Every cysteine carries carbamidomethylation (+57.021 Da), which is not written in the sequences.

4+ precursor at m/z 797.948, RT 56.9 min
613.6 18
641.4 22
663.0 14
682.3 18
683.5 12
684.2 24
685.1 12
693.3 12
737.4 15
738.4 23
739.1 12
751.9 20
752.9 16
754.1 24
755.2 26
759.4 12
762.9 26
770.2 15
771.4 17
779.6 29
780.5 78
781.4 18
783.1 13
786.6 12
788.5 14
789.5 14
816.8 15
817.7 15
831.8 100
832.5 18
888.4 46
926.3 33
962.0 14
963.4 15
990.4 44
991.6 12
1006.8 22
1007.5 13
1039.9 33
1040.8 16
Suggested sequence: TAEILLENKVVGFIGELHPILAADNDLKR 90%
Modified residues: none
Chemical formula: C144H238N38O43
Calculated mass: 3187.7605 Da
Neutral mass: 3187.763 Da
Order not shown by the fragments: T1-L6, E7-V10, G12-F13, G15-R29
Assigned peaks:
831.8 → y15^2
888.4 → y16^2
990.4 → y18^2
1039.9 → y19^2
641.4 → b6

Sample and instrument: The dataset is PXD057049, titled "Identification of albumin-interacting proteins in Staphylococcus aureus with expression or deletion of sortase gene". Species of origin: Staphylococcus aureus. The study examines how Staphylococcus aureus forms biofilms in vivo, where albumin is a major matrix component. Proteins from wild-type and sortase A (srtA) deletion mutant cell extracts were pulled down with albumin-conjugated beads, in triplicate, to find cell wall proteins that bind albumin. The digestion used trypsin. Mass spectrometer: LTQ Orbitrap Elite. Fragmentation method: CID. Fragment m/z values are accurate only to about 0.5.